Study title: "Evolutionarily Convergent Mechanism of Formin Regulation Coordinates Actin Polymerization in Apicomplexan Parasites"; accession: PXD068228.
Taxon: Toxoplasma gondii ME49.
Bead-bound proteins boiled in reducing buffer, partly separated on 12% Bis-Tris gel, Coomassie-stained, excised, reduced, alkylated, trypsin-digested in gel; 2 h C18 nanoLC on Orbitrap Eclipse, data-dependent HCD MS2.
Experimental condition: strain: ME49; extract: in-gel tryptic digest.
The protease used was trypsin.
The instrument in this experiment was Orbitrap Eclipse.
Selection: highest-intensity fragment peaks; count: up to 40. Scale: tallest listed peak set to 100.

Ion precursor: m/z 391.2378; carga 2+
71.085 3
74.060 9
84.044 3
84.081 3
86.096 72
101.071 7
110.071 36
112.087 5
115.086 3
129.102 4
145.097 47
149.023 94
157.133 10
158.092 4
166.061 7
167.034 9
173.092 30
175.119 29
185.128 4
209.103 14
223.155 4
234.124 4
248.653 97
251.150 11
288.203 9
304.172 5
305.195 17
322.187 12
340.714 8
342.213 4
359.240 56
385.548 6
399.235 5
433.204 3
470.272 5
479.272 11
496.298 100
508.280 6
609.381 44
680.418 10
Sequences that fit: {"TAIHALR": 0.99}
Modifications: none
Elemental formula: C34H60N12O9
Calculated mass: 780.4606 Da
Precursor mass error: +0.5 ppm
Cleavages seen: 6 of 6
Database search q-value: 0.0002
Protein's organism: Toxoplasma gondii
Measured neutral mass: 780.461 Da
Peak annotations: 496.298 y4, 248.653 y4(2+), 86.096 imm L/I, 359.240 y3, 145.097 a2, 609.381 y5, 110.071 imm H, 173.092 b2, 175.119 y1, 305.195 y5(2+), 209.103 int. HA, 322.187 int. AIH, 251.150 int. IH, 479.272 y4-NH3, 157.133 int. AI-CO, 680.418 y6, 288.203 y2, 74.060 a1, 340.714 y6(2+), 112.087 imm R-NH3, 158.092 y1-NH3, 185.128 int. AI, 223.155 int. IH-CO, 342.213 y3-NH3